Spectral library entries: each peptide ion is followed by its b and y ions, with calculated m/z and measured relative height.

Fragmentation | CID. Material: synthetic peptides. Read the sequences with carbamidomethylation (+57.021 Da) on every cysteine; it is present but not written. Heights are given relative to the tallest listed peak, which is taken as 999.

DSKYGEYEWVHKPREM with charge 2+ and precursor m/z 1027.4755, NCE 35
331.161 ... 2 <b(3)+>
435.202 ... 24 <y(3)+>
494.225 ... 31 <b(4)+>
532.255 ... 632 <y(4)+>
551.246 ... 14 <b(5)+>
606.303 ... 2 <y(9)++>
629.275 ... 1 <b(10)++>
660.350 ... 339 <y(5)+>
680.289 ... 36 <b(6)+>
687.835 ... 7 <y(10)++>
752.356 ... 9 <y(11)++>
761.852 ... 3 <b(12)++>
780.867 ... 35 <y(12)++>
797.409 ... 467 <y(6)+>
810.378 ... 7 <b(13)++>
843.352 ... 37 <b(7)+>
862.398 ... 185 <y(13)++>
888.429 ... 53 <b(14)++>
896.477 ... 202 <y(7)+>
926.446 ... 130 <y(14)++>
952.950 ... 126 <b(15)++>
969.962 ... 999 <y(15)++>
972.395 ... 62 <b(8)+>
1082.556 ... 269 <y(8)+>
1158.474 ... 45 <b(9)+>
1211.599 ... 134 <y(9)+>
1257.542 ... 138 <b(10)+>
1374.662 ... 190 <y(10)+>
1394.601 ... 268 <b(11)+>
1503.705 ... 40 <y(11)+>
1522.696 ... 466 <b(12)+>
1560.726 ... 154 <y(12)+>
1619.749 ... 3 <b(13)+>
1723.790 ... 52 <y(13)+>
1851.885 ... 1 <y(14)+>

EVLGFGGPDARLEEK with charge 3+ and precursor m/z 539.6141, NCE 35
203.103 ... 1 <y(3)++>
229.118 ... 35 <b(2)+>
276.155 ... 123 <y(2)+>
337.695 ... 2 <y(5)++>
342.202 ... 13 <b(3)+>
373.214 ... 72 <y(6)++>
399.224 ... 8 <b(4)+>
405.198 ... 4 <y(3)+>
479.254 ... 166 <y(8)++>
507.764 ... 205 <y(9)++>
518.282 ... 34 <y(4)+>
536.275 ... 1 <y(10)++>
546.292 ... 7 <b(5)+>
550.280 ... 1 <b(11)++>
603.314 ... 3 <b(6)+>
606.822 ... 1 <b(12)++>
609.809 ... 332 <y(11)++>
638.320 ... 999 <y(12)++>
660.335 ... 2 <b(7)+>
671.344 ... 16 <b(13)++>
674.383 ... 16 <y(5)+>
694.862 ... 463 <y(13)++>
735.865 ... 5 <b(14)++>
745.420 ... 99 <y(6)+>
860.447 ... 11 <y(7)+>
872.415 ... 6 <b(9)+>
943.452 ... 30 <b(10)+>
957.500 ... 5 <y(8)+>
1014.521 ... 1 <y(9)+>
1071.543 ... 1 <y(10)+>

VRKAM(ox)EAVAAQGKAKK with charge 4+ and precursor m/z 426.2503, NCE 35
128.762 ... 167 <b(3)+++>
138.108 ... 24 <y(2)++>
147.113 ... 63 <y(1)+>
201.453 ... 32 <b(5)+++>
220.478 ... 28 <y(6)+++>
228.158 ... 79 <b(4)++>
237.674 ... 36 <y(4)++>
256.177 ... 71 <b(2)+>
266.184 ... 31 <y(5)++>
267.836 ... 9 <y(8)+++>
268.146 ... 9 <b(7)+++>
275.208 ... 42 <y(2)+>
301.676 ... 24 <b(5)++>
324.848 ... 93 <b(9)+++>
330.214 ... 440 <y(6)++>
346.245 ... 552 <y(3)+>
348.527 ... 828 <b(10)+++>
365.732 ... 103 <y(7)++>
366.197 ... 103 <b(6)++>
384.272 ... 179 <b(3)+>
391.213 ... 159 <b(11)+++>
401.716 ... 514 <b(7)++>
410.220 ... 892 <b(12)+++>
416.564 ... 999 <y(12)+++>
450.785 ... 109 <y(9)++>
451.250 ... 257 <b(8)++>
452.919 ... 149 <b(13)+++>
455.309 ... 132 <b(4)+>
474.340 ... 85 <y(4)+>
476.598 ... 446 <b(14)+++>
486.303 ... 522 <y(10)++>
519.296 ... 730 <b(15)+++>
522.287 ... 316 <b(10)++>
531.361 ... 250 <y(5)+>
534.975 ... 77 <y(15)+++>
550.825 ... 77 <y(11)++>
586.316 ... 30 <b(11)++>
614.827 ... 102 <b(12)++>
624.342 ... 45 <y(12)++>
678.874 ... 43 <b(13)++>
714.393 ... 94 <b(14)++>
723.909 ... 42 <y(14)++>
730.457 ... 23 <y(7)+>
731.387 ... 10 <b(6)+>
802.424 ... 32 <b(7)+>
901.492 ... 14 <b(8)+>
972.530 ... 13 <b(9)+>

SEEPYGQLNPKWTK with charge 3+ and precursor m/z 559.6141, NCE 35
217.082 ... 209 <b(2)+>
248.160 ... 2 <y(2)+>
330.197 ... 7 <y(5)++>
346.124 ... 132 <b(3)+>
387.219 ... 18 <y(6)++>
434.240 ... 4 <y(3)+>
443.761 ... 20 <y(7)++>
507.790 ... 7 <y(8)++>
536.301 ... 36 <y(9)++>
606.241 ... 5 <b(5)+>
617.833 ... 52 <y(10)++>
622.301 ... 1 <b(11)++>
659.388 ... 8 <y(5)+>
663.262 ... 1 <b(6)+>
715.341 ... 1 <b(12)++>
730.880 ... 999 <y(12)++>
765.865 ... 1 <b(13)++>
773.430 ... 6 <y(6)+>
791.321 ... 2 <b(7)+>
795.402 ... 10 <y(13)++>
886.515 ... 2 <y(7)+>
904.405 ... 1 <b(8)+>
1018.448 ... 1 <b(9)+>
1071.595 ... 1 <y(9)+>
1115.500 ... 1 <b(10)+>
1243.595 ... 1 <b(11)+>